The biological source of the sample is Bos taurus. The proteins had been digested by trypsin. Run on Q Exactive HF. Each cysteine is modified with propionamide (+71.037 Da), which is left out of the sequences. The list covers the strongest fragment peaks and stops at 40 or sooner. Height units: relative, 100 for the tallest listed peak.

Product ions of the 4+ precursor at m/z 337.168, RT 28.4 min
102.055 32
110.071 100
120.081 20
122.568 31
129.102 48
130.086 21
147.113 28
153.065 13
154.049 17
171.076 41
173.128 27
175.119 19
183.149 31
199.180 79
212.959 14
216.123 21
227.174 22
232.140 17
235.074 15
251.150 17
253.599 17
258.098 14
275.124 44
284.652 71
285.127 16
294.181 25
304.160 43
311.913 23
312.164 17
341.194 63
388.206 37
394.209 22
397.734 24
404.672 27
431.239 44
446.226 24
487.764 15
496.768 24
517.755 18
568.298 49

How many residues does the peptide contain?
11 residues in total.

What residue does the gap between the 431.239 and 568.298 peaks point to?
The spacing of 137.059 matches histidine (H), whose residue mass is 137.059.

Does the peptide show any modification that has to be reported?
Yes: oxidation on M3.

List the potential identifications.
{"TSM[+15.9949]ESLIHHFK": "high"}

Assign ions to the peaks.
| m/z | ion |
|---|---|
| 110.071 | imm H |
| 199.180 | internal LI-CO |
| 284.652 | y4++ |
| 341.194 | y5++ |
| 568.298 | y4 |
| 129.102 | y1-H2O |
| 275.124 | internal HH |
| 431.239 | y3 |
| 171.076 | b2-H2O |
| 388.206 | internal IHH |
| 102.055 | imm E |
| 147.113 | y1 |
| 294.181 | y2 |
| 496.768 | y8-H2O++ |
| 397.734 | y6++ |
| 227.174 | internal LI |
| 216.123 | y3++ |
| 130.086 | y1-NH3 |
| 120.081 | imm F |
| 251.150 | internal IH |
| 235.074 | internal SM[+15.9949] |

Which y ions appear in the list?
y1, y2, y3, y4, y5 and y6.